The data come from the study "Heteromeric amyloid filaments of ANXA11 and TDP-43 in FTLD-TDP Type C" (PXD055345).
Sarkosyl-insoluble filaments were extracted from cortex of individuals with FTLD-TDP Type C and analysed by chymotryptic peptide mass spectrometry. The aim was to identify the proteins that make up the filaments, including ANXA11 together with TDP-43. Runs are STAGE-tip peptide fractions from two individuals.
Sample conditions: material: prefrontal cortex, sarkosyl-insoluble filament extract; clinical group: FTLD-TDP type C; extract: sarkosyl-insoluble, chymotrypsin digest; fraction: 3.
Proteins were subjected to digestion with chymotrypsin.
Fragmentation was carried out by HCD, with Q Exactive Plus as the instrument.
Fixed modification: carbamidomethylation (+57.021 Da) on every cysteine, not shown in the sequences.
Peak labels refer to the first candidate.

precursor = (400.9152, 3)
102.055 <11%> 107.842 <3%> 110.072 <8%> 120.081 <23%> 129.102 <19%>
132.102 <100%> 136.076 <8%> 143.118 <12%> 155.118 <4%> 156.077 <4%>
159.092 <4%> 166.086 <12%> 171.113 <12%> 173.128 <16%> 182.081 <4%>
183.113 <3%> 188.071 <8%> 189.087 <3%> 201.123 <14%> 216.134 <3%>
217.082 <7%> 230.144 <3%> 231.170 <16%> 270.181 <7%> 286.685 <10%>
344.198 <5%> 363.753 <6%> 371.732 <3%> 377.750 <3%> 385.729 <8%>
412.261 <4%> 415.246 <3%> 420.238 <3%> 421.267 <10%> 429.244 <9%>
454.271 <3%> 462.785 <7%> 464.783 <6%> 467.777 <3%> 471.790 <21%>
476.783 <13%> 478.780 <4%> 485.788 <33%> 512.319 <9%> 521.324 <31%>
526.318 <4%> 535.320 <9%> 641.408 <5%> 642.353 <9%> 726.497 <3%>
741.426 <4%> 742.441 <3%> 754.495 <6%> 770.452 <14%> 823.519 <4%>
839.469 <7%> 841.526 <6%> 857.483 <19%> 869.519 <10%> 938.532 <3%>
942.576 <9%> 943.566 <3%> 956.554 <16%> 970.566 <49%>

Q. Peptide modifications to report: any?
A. No modification to report.

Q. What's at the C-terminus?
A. L/I, leucine or isoleucine.

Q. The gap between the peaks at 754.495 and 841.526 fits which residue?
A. The gap comes to 87.031. The residue that fits is serine (S), residue mass 87.032.

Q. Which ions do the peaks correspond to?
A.
132.102,y1
231.170,y2
201.123,b2
641.408,b6
754.495,b7
377.750,b7++
841.526,b8
421.267,b8++
970.566,b9
485.788,b9++
535.320,b10++
183.113,b2-H2O
823.519,b8-H2O
412.261,b8-H2O++
476.783,b9-H2O++
526.318,b10-H2O++
173.128,a2
726.497,a7
942.576,a9
143.118,internal-GI-CO
171.113,internal-GI
189.087,internal-SE-CO
216.134,internal-SK
217.082,internal-SE
102.055,imm E

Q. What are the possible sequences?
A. LSKVRGISEVL
Estimated confidence: almost certain

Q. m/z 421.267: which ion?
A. m/z 421.267: b8++, the first 8 residues (LSKVRGIS), charge 2+.